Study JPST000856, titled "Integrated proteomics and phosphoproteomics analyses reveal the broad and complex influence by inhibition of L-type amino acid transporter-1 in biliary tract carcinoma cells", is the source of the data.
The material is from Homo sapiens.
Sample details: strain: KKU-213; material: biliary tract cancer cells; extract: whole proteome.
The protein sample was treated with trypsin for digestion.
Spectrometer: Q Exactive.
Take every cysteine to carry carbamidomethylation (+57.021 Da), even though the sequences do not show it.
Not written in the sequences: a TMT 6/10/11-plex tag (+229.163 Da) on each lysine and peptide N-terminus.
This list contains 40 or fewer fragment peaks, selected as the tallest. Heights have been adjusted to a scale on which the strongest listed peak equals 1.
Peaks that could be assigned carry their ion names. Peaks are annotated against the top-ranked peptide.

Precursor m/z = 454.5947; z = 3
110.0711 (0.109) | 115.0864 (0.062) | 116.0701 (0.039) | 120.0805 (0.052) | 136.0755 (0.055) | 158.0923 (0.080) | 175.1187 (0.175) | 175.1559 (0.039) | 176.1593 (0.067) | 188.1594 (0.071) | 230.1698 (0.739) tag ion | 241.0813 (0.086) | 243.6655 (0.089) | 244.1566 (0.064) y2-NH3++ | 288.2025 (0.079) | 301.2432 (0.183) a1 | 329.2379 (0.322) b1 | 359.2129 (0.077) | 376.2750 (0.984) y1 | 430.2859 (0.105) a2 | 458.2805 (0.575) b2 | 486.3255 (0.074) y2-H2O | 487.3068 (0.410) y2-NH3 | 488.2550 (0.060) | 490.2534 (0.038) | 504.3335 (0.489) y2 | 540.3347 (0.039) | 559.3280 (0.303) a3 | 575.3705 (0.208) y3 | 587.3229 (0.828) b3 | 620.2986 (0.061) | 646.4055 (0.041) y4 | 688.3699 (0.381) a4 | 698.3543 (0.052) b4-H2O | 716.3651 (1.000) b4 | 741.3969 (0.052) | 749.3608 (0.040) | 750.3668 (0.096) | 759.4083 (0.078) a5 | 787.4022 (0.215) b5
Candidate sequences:
1) VEEEAAQK 99%
Modifications: only the fixed ones | Elemental formula: C53[13C]8H102N12[15N]2O20 | Calculated monoisotopic mass: 1360.7604 Da | Precursor mass error: +1.4 ppm | Explained intensity: 83% | Bond coverage: 7 of 7 | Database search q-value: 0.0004 | From protein: Myosin-9 (MYH9, P35579) | Position in protein: 1092-1099 | Organism: Homo sapiens | Residues whose order the peaks leave open: none